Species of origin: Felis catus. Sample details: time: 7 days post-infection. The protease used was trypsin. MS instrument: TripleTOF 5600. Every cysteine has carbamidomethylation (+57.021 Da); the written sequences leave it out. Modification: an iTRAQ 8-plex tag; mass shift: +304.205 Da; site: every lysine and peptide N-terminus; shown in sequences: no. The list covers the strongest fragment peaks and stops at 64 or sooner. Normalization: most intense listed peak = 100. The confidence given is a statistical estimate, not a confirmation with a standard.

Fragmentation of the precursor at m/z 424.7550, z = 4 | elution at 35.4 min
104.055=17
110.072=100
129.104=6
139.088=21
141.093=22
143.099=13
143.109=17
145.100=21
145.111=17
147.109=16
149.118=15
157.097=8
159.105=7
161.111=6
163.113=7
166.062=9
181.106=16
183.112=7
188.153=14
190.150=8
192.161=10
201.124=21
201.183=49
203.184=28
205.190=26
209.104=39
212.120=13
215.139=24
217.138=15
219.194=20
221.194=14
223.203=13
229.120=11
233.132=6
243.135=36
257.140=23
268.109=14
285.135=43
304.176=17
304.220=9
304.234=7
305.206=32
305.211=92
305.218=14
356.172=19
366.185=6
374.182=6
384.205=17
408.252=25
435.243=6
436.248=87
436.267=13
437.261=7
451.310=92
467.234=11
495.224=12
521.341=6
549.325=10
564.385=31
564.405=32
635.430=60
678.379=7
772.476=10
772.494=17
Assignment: MLEVFHAIK (prob. 0.99)
PTMs: only the fixed ones; Molecular formula: C65[13C]14H130N18[15N]2O18S; Monoisotopic mass: 1695.0003 Da; Mass error: -5.5 ppm; Bond coverage: 7 of 8; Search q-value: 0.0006; Organism: Felis catus; Precursor neutral mass: 1694.991 Da
Fragment annotation: 110.072 = imm H, 305.211 = cleaved tag, 451.310 = y1, 436.248 = b1, 635.430 = y3, 564.405 = y2, 408.252 = a1, 772.494 = y4, 104.055 = imm M, 549.325 = b2, 678.379 = b3, 521.341 = a2